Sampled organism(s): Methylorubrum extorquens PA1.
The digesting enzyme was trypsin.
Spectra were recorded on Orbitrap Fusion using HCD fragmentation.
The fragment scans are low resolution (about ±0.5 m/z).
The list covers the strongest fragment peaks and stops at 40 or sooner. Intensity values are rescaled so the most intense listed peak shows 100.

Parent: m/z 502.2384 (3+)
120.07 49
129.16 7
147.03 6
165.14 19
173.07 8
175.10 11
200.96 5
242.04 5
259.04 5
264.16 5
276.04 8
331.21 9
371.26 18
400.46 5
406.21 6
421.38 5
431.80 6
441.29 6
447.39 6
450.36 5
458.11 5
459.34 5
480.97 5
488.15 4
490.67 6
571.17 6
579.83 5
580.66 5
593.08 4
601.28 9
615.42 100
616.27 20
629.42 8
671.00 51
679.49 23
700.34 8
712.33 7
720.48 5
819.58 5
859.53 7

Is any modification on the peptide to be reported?
No, none to report.

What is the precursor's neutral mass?
1503.693 Da; that is (m/z − 1.00728) times 3.

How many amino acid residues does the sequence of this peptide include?
A total of 12 residues.

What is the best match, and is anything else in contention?
FQAEREDEEPVR (0.99)

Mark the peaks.
615.42 [y10++] | 120.07 [Imm-F] | 679.49 [y11++] | 371.26 [y3] | 175.10 [y1] | 276.04 [b2] | 629.42 [y5] | 259.04 [b2-NH3] | 579.83 [y9++] | 458.11 [b4-H2O]

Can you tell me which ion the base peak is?
m/z 615.42 is identified as y10++, representing the last 10 residues (AEREDEEPVR), charge 2+.

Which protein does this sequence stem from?
Glycosyltransferase family 4 protein (KEC54_15120, A0AAX3WA25), residues 197 to 208; number of other genes with the same peptide: 2.

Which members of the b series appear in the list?
b2.

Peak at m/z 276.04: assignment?
m/z 276.04 corresponds to b2, i.e. the first 2 residues (FQ), charge 1+.